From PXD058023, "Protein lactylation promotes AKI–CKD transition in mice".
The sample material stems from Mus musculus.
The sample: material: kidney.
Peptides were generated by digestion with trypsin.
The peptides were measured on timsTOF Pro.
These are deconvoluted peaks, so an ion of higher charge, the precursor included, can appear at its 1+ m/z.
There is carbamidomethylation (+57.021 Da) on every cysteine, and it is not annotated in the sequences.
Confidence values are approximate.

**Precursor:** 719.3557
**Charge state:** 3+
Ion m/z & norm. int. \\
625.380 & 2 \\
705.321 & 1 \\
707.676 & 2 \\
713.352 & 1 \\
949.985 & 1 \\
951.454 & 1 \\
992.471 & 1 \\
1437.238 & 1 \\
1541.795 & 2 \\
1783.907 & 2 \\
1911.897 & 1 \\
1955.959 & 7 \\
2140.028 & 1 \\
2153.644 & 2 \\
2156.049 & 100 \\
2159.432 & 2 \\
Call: AEGDIEHMTEGFK(+86.04)SHLIR
Confidence: 0.30
Alternative assignments: another sequence or form (prob. 0.70)
Measured neutral mass: 2155.045 Da
Fragment ions: 2156.049 = parent | 1955.959 = y16 | 625.380 = y5 | 1541.795 = y12 | 1783.907 = y14 | 949.985 = y15++ | 713.352 = parent-H2O+++